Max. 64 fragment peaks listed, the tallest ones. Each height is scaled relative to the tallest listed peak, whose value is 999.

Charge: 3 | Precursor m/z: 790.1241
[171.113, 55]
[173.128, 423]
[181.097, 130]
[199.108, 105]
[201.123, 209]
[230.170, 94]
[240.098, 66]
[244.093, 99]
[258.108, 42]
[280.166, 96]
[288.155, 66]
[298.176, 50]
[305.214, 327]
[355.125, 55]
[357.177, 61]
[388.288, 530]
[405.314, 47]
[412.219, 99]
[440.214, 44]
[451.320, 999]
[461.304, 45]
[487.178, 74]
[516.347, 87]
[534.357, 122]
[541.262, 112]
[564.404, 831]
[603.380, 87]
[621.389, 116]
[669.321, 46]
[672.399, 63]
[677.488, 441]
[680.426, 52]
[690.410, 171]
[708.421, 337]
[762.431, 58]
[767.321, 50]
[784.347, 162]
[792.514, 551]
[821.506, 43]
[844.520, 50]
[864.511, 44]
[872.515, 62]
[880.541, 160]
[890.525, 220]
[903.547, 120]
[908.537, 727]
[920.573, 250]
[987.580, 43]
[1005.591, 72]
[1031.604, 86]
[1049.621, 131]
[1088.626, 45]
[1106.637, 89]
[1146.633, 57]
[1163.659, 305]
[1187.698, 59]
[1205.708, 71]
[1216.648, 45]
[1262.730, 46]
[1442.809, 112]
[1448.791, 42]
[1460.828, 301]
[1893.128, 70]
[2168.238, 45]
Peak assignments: 451.320 y_1 +K[+304.2071]; 564.404 y_2 +L; 677.488 y_3 +L; 792.514 y_4 +D; 920.573 y_5 +Q; 1049.621 y_6 +E; 1163.659 y_7 +N; 1262.730 y_8 +V; 1460.828 y_10 +PT; 1893.128 y_11 +K[+304.2071]; 2168.238 y_14 +SST; 201.123 b_2 +SL; 288.155 b_3 +S; 908.537 b_6 +STK[+304.2071]; 1005.591 b_7 +P; 1106.637 b_8 +T; 1205.708 b_9 +V; 1448.791 b_11 +NE; 903.547 y_5-NH3; 1031.604 y_6-H2O; 1146.633 y_7-NH3; 1442.809 y_10-H2O; 357.177 b_4-H2O; 890.525 b_6-H2O; 987.580 b_7-H2O; 1088.626 b_8-H2O; 1187.698 b_9-H2O; 173.128 a_2; 880.541 a_6; 171.113 int(PT-CO); 181.097 int(PT-H2O); 199.108 int(PT); 240.098 int(EQ-H2O); 244.093 int(NE); 258.108 int(EQ); 280.166 int(PTV-H2O); 298.176 int(PTV); 412.219 int(PTVN); 487.178 int(NEQD); 516.347 int(TK[+304.2071]-H2O); 534.357 int(TK[+304.2071]); 541.262 int(PTVNE); 603.380 int(STK[+304.2071]-H2O); 621.389 int(STK[+304.2071]); 669.321 int(PTVNEQ); 708.421 int(SSTK[+304.2071]); 305.214 whole tag
First choice: SLSSTK[+304.2071]PTVNEQDLLK[+304.2071]
P(correct): 99%
Modifications: a TMTpro tag on K6 and a TMTpro tag on K16 | Formula: C91[13C]14H180N22[15N]4O34 | Cleavages seen: 13 of 15 | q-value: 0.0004 | Protein: Vacuolar protein sorting 4 homolog B (Vps4b, A0ABK0L781) | Organism: Rattus norvegicus

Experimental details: Sample from Rattus norvegicus. Sample details: material: hippocampus; time: young adult (8 weeks old at start); tmt mix: ethanol gavage and water gavage rats; fraction: 23. The peptides come from proteins digested with trypsin. These spectra were measured on Q Exactive HF.